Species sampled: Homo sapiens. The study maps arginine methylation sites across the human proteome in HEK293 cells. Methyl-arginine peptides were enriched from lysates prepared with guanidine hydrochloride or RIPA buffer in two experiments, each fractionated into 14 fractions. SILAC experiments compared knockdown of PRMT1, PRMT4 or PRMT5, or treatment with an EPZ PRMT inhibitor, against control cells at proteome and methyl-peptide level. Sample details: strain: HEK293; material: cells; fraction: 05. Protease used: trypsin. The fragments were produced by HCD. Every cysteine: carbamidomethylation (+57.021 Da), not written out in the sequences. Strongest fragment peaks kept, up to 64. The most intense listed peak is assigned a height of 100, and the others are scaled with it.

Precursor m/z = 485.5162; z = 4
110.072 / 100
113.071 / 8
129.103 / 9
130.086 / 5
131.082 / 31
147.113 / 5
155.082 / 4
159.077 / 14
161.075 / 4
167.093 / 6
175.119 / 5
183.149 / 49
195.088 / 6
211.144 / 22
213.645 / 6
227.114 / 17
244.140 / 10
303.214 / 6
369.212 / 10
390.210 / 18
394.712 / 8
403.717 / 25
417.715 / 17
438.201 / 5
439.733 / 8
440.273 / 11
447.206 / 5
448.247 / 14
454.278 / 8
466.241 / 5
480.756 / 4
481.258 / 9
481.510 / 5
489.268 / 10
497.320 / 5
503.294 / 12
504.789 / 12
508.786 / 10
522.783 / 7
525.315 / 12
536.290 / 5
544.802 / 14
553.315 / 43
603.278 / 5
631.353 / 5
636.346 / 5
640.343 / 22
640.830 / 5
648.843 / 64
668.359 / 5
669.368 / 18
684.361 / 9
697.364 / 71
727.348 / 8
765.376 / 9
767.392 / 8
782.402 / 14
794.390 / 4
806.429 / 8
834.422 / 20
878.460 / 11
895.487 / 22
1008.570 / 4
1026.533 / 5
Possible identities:
- SRPLAN[Deamidated]GHPILNNNHRK (prob. 99%)
Mods: deamidation on N6 | Molecular formula: C82H135N31O24 | Calculated mass: 1938.0296 Da | Cleavages seen: 13 of 16 | Organism: Homo sapiens | Order not fixed by the main ion series: S1-R2, P3-L4
Annotated peaks:
| m/z | ion |
|---|---|
| 110.072 | immonium H |
| 129.103 | y(1)-18 |
| 130.086 | y(1)-17 |
| 147.113 | y(1) |
| 167.093 | int GH-28 |
| 183.149 | int PL-28 |
| 195.088 | int GH |
| 211.144 | int PL |
| 227.114 | b(2)-17 |
| 244.140 | b(2) |
| 303.214 | y(2) |
| 369.212 | y(9)^3+ |
| 417.715 | b(8)^2+ |
| 439.733 | y(7)-17^2+ |
| 440.273 | y(3) |
| 448.247 | y(7)^2+ |
| 454.278 | b(4) |
| 466.241 | b(9)^2+ |
| 481.258 | precursor-17^4+ |
| 481.510 | precursor-17^4+ M+1 |
| 497.320 | a(5) |
| 504.789 | y(8)^2+ |
| 522.783 | b(10)^2+ |
| 525.315 | b(5) |
| 544.802 | y(9)-17^2+ |
| 553.315 | y(9)^2+ |
| 636.346 | b(12)^2+ |
| 640.343 | b(6) |
| 668.359 | y(5) |
| 669.368 | a(7) |
| 684.361 | b(13)-18^2+ |
| 697.364 | b(7) |
| 765.376 | y(6)-17 |
| 782.402 | y(6) |
| 806.429 | a(8) |
| 834.422 | b(8) |
| 878.460 | y(7)-17 |
| 895.487 | y(7) |
| 1008.570 | y(8) |